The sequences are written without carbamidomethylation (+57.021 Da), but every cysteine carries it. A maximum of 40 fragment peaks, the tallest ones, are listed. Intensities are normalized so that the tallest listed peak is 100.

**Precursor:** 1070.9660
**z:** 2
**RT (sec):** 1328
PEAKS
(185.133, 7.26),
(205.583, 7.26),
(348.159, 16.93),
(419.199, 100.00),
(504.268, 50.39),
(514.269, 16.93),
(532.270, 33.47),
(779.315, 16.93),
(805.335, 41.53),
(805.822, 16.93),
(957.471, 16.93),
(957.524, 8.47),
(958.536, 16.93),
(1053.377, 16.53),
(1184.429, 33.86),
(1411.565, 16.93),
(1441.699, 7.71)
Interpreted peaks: {"b3": 348.159, "b4": 419.199, "b5-H2O": 514.269, "y7": 779.315, "y15^2": 805.335, "b10": 957.524, "y9": 1053.377, "y10": 1184.429, "y13": 1411.565}
Peptide matches:
- M[+15.9949]SLALPTGAVMNCCDNSGAR	probable
Modifications: oxidation on M1
Formula: C83H141N27O31S4
Mass error: +0.2 ppm
Bonds covered: 7 of 19
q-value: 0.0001
Order not shown by the fragments: M1-L3, P6-T7, G8-V10, N12-C13, C14-R20

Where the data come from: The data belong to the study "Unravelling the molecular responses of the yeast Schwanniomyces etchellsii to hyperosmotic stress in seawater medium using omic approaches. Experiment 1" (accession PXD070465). The sample: organism: Schwanniomyces etchellsii; strain: CECT 11406; material: yeast cells. For digestion, trypsin was used. The instrument used was TripleTOF 6600+.